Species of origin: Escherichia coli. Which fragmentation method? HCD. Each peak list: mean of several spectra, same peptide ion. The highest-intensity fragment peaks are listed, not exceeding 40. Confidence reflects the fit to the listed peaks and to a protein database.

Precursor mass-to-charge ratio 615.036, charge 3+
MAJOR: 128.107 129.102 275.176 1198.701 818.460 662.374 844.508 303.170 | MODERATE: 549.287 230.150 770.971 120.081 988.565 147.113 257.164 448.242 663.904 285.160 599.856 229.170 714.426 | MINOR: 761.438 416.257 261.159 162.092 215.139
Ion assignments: 147.113 = y(1) +K; 448.242 = y(4) +TAE; 549.287 = y(5) +T; 662.374 = y(6) +L; 761.438 = y(7) +V; 818.460 = y(8) +G; 988.565 = y(10) +GI; 1198.701 = y(12) +PL; 599.856 = y(12)^2+; 663.904 = y(13)^2+ +K; 714.426 = y(14)^2+ +T; 770.971 = y(15)^2+ +L; 844.508 = y(16)^2+ +F; 303.170 = b(2) +(ac)-LF; 416.257 = b(3) +L; 129.102 = y(1)-H2O; 285.160 = b(2)-H2O; 128.107 = a(1); 275.176 = a(2); 215.139 = LT internal; 230.150 = TK internal; 261.159 = FL internal; 120.081 = imm(F)
Best candidate: (ac)-LFLTKPLGIGVLTTAEK
ID confidence: 0.99
Modified residues: acetylation on the N-terminus
Formula: C87H147N19O24
Bond coverage: 12 of 16
Source protein: Selenide, water dikinase (selD, P16456)
Position in protein: 174-190
Order not fixed by the main ion series: P6-L7, G8-I9, T14-E16